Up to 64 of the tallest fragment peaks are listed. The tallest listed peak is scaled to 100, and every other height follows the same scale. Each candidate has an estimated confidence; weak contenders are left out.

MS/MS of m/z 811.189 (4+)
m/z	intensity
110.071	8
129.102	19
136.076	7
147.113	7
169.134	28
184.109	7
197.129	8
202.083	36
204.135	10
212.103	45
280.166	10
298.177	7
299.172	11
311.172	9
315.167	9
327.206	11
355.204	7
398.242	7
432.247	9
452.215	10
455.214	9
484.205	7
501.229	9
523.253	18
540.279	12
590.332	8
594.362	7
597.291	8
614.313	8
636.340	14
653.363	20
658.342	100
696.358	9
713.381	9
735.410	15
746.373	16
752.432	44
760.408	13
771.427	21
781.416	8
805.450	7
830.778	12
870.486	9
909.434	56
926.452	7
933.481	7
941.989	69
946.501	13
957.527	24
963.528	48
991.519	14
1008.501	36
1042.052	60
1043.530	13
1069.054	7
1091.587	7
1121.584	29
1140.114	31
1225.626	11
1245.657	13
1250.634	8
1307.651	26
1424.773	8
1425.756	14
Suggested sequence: TGPVNAIVPNPVTVPSHHGPDVVSVIPELDGK, probability 99%
Molecular formula: C145H233N39O45 | Calculated monoisotopic mass: 3240.7143 Da | Matched intensity: 69% | Cleavages seen: 17 of 31 | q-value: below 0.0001 | Protein: Glyceraldehyde-3-phosphate dehydrogenase (gap, Q6M0E6) | Position in protein: 178-209 | Organism: Methanococcus maripaludis | Neutral mass: 3240.727 Da
Ions assigned: immonium H 110.071, y1-H2O 129.102, y1 147.113, PV-CO internal 169.134, PN-CO internal 184.109, PV internal 197.129, y2 204.135, PN internal 212.103, PVT-H2O internal 280.166, PVT internal 298.177, NAI internal 299.172, PVN internal 311.172, VNAI internal 398.242, y4 432.247, b5-NH3 452.215, PELD internal 455.214, b6-NH3 523.253, b6 540.279, PVNAIV internal 594.362, b7-NH3 636.340, b7 653.363, y6 658.342, b21+++ 696.358, b8-NH3 735.410, b8 752.432, y22+++ 760.408, y7 771.427, y15++ 781.416, y24+++ 830.778, y18-NH3++ 933.481, y18++ 941.989, b10-NH3 946.501, y9 957.527, b10 963.528, y19++ 991.519, y20++ 1042.052, y21++ 1091.587, y22++ 1140.114, y24++ 1245.657, y14 1424.773
Likely also present: SNLGELVYNNLEEK [z=2] - b2 202.083, b3 315.167, b5 501.229, b6 614.313, b7 713.381, y6 746.373, y7 909.434, y8 1008.501, y9 1121.584, y10 1250.634, y11 1307.651

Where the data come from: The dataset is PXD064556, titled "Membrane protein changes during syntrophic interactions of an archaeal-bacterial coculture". The study's record names Nitratidesulfovibrio vulgaris str. Hildenborough and Methanococcus maripaludis S2. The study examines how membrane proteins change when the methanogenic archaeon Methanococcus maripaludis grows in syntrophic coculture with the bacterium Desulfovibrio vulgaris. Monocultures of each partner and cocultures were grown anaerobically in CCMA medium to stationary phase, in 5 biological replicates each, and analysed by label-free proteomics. The peptides come from proteins digested with trypsin. Recorded with HCD fragmentation (instrument: Orbitrap Exploris 480).